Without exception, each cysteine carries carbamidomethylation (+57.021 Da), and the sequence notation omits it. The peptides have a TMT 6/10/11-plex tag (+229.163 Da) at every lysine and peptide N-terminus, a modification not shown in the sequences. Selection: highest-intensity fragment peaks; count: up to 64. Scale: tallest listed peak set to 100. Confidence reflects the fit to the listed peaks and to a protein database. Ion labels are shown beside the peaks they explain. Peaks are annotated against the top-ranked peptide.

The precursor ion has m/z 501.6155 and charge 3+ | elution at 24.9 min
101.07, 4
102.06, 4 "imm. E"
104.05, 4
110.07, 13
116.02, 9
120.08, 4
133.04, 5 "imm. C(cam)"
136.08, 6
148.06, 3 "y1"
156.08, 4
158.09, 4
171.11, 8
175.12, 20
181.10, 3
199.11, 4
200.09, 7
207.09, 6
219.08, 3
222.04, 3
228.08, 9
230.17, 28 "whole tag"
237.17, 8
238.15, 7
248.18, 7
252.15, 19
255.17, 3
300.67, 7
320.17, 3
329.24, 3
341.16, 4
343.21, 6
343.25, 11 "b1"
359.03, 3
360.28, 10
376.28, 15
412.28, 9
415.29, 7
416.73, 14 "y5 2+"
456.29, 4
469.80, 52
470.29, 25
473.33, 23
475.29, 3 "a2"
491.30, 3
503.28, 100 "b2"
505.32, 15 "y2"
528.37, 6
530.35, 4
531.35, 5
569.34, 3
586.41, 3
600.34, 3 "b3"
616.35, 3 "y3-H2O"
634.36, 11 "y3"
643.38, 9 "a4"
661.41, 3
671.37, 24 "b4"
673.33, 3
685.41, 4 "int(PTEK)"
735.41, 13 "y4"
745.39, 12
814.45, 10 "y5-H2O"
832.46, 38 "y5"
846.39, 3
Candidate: LCPAPTEKE (0.99)
Modifications: only the fixed ones
Monoisotopic mass: 1501.8216 Da
Matched intensity: 45%
Bond coverage: 8 of 8
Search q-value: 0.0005

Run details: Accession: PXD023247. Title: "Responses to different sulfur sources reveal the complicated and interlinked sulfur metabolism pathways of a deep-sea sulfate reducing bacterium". The sample is from Oceanidesulfovibrio marinus. Sample details: run type: fraction series; strain: CS1; material: cells. Enzyme used for proteolysis: trypsin. Setup: Q Exactive Plus, HCD.